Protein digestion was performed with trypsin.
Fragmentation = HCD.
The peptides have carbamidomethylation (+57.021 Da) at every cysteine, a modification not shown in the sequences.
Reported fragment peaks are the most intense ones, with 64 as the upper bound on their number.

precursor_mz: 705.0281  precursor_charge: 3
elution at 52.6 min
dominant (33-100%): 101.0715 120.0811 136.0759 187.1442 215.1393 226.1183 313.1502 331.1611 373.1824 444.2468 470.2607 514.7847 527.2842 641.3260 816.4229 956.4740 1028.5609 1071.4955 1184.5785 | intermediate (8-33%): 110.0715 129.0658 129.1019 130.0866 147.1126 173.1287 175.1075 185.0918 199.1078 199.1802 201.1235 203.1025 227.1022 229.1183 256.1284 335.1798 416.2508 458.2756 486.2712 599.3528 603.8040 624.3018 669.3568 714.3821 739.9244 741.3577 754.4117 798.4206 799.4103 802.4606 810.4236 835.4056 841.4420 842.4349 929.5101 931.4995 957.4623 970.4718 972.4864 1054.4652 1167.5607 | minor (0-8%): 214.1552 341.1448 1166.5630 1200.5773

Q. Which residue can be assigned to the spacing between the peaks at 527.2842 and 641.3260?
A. That is a gap of 114.0418, so it matches asparagine (N) (residue mass 114.0429).

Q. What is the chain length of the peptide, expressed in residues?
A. The peptide is 19 residues long.

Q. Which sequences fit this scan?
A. TTQIPQFILDDSLNGPPEK (confidence 0.90)

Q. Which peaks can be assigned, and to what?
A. Q immonium (101.0715), F immonium (120.0811), y1-H2O (129.1019), y1-NH3 (130.0866), y1 (147.1126), internal SL-CO (173.1287), a2 (175.1075), b2-H2O (185.0918), internal PE-CO (199.1078), internal SL (201.1235), b2 (203.1025), internal PQ (226.1183), internal PE (227.1022), internal LD (229.1183), b3-H2O (313.1502), b3 (331.1611), a4 (416.2508), b4 (444.2468), y4 (470.2607), internal IPQF (486.2712), y5 (527.2842), internal PQFIL (599.3528), y6-NH3 (624.3018), y6 (641.3260), b6 (669.3568), internal PQFILD (714.3821), y7 (754.4117), b7-H2O (798.4206), b7 (816.4229), y8 (841.4420), b8 (929.5101), y9 (956.4740), y10-NH3 (1054.4652), y10 (1071.4955), y11-H2O (1166.5630), y11-NH3 (1167.5607), y11 (1184.5785)

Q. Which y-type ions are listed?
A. y1, y4, y5, y6, y7, y8, y9, y10 and y11.

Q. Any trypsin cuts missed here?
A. It has none.

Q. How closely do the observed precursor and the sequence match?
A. m/z calculated: 705.0319. Resulting error: -5.4 ppm.

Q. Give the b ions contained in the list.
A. b2, b3, b4, b6, b7 and b8.